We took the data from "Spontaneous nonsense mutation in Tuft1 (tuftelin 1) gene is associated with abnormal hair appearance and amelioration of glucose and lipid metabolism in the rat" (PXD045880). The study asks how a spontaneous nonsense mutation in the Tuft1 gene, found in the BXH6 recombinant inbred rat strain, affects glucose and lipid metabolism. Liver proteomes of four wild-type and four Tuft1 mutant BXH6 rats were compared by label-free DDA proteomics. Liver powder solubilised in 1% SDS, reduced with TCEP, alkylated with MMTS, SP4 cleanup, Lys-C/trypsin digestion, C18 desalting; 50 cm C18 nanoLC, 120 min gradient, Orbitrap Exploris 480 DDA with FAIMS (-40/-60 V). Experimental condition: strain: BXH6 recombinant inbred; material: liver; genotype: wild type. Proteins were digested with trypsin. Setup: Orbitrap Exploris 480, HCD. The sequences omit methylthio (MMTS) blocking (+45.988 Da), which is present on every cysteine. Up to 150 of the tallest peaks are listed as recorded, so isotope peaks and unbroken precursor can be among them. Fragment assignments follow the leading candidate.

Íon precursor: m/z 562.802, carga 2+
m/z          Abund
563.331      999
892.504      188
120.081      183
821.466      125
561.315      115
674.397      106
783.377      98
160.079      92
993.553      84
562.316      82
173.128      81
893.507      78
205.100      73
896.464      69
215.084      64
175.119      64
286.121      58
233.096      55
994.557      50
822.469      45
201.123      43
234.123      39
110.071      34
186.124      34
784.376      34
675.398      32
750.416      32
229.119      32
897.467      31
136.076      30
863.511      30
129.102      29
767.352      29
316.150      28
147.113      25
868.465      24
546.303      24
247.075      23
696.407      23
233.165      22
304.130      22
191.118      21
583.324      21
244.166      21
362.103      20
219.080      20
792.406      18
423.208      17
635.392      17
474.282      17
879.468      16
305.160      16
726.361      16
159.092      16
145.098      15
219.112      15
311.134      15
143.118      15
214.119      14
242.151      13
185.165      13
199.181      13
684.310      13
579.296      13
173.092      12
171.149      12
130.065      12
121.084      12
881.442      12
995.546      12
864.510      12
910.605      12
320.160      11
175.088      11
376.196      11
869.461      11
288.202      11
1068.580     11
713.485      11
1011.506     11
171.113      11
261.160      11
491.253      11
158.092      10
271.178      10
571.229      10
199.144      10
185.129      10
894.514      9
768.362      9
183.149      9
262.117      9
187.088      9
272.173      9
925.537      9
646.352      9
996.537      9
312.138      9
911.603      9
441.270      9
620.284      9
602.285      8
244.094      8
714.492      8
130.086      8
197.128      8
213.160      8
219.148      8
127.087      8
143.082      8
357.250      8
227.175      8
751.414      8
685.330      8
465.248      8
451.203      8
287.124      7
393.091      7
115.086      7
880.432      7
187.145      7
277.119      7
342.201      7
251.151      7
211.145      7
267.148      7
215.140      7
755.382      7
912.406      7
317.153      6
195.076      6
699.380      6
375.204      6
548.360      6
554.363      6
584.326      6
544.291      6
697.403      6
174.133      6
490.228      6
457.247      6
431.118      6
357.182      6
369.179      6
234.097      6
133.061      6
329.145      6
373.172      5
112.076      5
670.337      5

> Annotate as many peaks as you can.
120.081: imm F, 121.084: imm F isotope, 145.098: int. TA-28, 158.092: y(1)-17, 159.092: imm W, 173.092: int. TA, 173.128: int. IS-28, 174.133: int. IS-28 isotope, 175.119: y(1), 191.118: int. AF-28, 201.123: int. IS, 205.100: a(2), 215.084: b(2)-18, 219.112: int. AF, 233.096: b(2), 233.165: int. FI-28, 234.097: b(2) isotope, 261.160: int. FI, 271.178: y(2)-17, 286.121: b(3)-18, 287.124: b(3)-18 isotope, 288.202: y(2), 304.130: b(3), 320.160: int. TAF, 423.208: a(4), 451.203: b(4), 474.282: y(3), 544.291: y(4)-17, 674.397: y(5), 675.398: y(5) isotope, 821.466: y(6), 822.469: y(6) isotope, 892.504: y(7), 893.507: y(7) isotope, 894.514: y(7) 2nd isotope, 993.553: y(8), 994.557: y(8) isotope

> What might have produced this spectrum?
MTAFISWLR [confident, 99%]

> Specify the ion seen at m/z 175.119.
Identity of m/z 175.119: y(1) - the last residue (R), charge 1+.

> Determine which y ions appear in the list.
y1, y2, y3, y5, y6, y7 and y8.

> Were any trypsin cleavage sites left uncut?
Zero missed sites.